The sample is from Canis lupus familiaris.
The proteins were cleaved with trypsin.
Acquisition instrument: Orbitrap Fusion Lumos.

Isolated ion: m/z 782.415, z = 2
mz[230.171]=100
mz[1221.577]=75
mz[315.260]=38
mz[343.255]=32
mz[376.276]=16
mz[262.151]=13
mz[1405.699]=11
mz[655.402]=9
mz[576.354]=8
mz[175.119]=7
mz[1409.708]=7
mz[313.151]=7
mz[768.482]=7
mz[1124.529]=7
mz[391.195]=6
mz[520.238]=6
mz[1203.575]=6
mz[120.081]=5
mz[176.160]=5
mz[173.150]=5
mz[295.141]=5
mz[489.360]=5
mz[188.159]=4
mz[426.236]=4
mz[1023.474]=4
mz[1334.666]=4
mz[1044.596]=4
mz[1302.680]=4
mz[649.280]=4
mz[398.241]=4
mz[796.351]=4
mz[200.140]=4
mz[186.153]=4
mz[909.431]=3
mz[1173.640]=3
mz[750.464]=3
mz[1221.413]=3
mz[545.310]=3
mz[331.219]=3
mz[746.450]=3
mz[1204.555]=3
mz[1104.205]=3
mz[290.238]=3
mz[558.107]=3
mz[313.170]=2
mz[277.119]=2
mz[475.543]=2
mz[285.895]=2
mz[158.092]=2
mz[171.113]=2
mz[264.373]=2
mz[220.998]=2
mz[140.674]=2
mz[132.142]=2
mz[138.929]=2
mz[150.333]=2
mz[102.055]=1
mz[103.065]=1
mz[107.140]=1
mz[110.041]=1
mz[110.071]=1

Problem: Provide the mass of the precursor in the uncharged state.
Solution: Evaluating 2 × (m/z − 1.00728) gives 1562.815 Da.

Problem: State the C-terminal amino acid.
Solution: Arginine (R)

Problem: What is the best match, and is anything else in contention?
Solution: (tmt)-IPTNIFEEESR
Est. probability: 99%

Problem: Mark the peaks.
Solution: [(175.119, "y1"), (262.151, "y2"), (391.195, "y3"), (520.238, "y4"), (649.280, "y5"), (796.351, "y6"), (909.431, "y7"), (1023.474, "y8"), (1124.529, "y9"), (1221.577, "y10"), (343.255, "b1"), (655.402, "b4"), (768.482, "b5"), (1044.596, "b7"), (1173.640, "b8"), (1302.680, "b9"), (158.092, "y1-NH3"), (1203.575, "y10-H2O"), (1204.555, "y10-NH3"), (315.260, "a1"), (277.119, "internal-FE"), (295.141, "internal-PTN-H2O"), (313.151, "internal-PTN"), (426.236, "internal-PTNI"), (102.055, "immonium E"), (120.081, "immonium F"), (230.171, "tag ion")]

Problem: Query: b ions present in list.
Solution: b1, b4, b5, b7, b8 and b9.